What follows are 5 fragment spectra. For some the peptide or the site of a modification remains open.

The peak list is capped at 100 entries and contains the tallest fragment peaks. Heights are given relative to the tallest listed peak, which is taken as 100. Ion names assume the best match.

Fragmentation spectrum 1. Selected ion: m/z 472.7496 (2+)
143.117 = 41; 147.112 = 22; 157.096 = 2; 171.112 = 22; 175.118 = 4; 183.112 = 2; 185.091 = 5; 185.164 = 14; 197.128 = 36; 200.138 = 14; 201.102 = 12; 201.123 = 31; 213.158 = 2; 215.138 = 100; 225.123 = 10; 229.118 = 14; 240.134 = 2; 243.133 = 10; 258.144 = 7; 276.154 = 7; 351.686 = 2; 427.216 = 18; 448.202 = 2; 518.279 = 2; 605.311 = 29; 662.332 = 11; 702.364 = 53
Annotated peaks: y1 (147.11); y2 (276.15); y4 (518.28); y5 (605.31); y6 (702.36); y6++ (351.69); b2 (243.13); b4 (427.22); y2-H2O (258.14); b2-H2O (225.12); a2 (215.14); int. PS-CO (157.10); int. SL-H2O (183.11); int. PS (185.09); int. SL (201.12)
Ranked matches:
1. ELPSLEQ(deam)K | almost certain
Observed mass: 943.485 Da

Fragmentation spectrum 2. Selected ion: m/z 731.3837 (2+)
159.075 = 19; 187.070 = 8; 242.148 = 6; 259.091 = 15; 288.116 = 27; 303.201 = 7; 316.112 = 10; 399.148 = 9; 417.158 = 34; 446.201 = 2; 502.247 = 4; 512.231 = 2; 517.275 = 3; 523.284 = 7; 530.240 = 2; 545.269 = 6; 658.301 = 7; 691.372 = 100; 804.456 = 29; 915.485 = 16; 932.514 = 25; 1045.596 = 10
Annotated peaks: y8 (932.51); y9 (1045.60); b2 (187.07); b3 (316.11); b4 (417.16); b5 (530.24); y4-NH3 (446.20); y8-NH3 (915.49); b4-H2O (399.15); b5-H2O (512.23); a2 (159.08); a3 (288.12); a5 (502.25)
Ranked matches:
1. EGQ(deam)TIKLN(deam)IANMK | about even
2. EGQ(deam)TIKLNIAN(deam)MK | less likely
Observed mass: 1460.753 Da

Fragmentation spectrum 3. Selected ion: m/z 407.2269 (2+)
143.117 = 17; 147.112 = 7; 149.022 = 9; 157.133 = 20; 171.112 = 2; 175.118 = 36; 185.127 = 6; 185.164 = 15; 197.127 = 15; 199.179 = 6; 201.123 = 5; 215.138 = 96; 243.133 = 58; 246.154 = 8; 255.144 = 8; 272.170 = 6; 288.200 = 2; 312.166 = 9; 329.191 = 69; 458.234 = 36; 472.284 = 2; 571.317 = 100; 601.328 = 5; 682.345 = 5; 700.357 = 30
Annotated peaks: y1 (175.12); y2 (272.17); y3 (329.19); y4 (458.23); y5 (571.32); y6 (700.36); b2 (243.13); y2-NH3 (255.14); y3-NH3 (312.17); y6-H2O (682.35); a2 (215.14)
Ranked matches:
1. LELQ(deam)GPR | almost certain
Observed mass: 812.439 Da

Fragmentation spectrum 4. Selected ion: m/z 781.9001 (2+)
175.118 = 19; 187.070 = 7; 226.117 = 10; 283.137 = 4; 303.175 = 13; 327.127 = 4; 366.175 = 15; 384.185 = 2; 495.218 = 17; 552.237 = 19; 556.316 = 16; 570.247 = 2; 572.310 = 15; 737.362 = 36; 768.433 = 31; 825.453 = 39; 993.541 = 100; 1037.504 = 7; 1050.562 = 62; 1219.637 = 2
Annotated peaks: y1 (175.12); y3 (303.18); y6 (556.32); y8 (768.43); y9 (825.45); y11 (993.54); y12 (1050.56); b2 (187.07); b7 (570.25); b4-H2O (327.13); b6-H2O (495.22); b7-H2O (552.24); int. GPA (226.12); int. GPAG (283.14)
Ranked matches:
1. GETGPAGPAGP(ox)VGPVGAR | less likely
2. GETGPAGPAGPVGP(ox)VGAR | less likely
Observed mass: 1561.786 Da

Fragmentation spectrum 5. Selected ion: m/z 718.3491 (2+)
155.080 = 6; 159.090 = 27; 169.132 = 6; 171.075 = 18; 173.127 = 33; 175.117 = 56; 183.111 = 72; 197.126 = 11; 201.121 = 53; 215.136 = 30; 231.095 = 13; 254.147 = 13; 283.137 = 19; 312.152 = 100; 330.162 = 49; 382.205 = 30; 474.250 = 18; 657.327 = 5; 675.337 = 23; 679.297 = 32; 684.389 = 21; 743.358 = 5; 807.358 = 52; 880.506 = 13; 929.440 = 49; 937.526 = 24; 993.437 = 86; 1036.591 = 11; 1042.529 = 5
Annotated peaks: y1 (175.12); y5 (679.30); y6 (807.36); y7 (993.44); b2 (201.12); b3 (330.16); y6-CH4SO (743.36); y7-CH4SO (929.44); b2-H2O (183.11); b3-H2O (312.15); a2 (173.13); int. TE (231.10); Imm-W (159.09)
Ranked matches:
1. VTEIWQEVM(ox)Q(deam)R | highly likely
Observed mass: 1434.684 Da

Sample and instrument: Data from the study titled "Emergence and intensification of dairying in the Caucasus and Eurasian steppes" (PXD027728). Sample species: Homo sapiens. The study examines ancient dental calculus proteomes from 45 individuals spanning the Neolithic to Greco-Roman periods in the Pontic-Caspian steppe and neighbouring regions. The aim is to trace the emergence and intensification of dairying among early steppe pastoralists, with extraction blanks processed alongside the samples. The peptides result from digestion with trypsin. The experiment used Q Exactive as its mass spectrometer.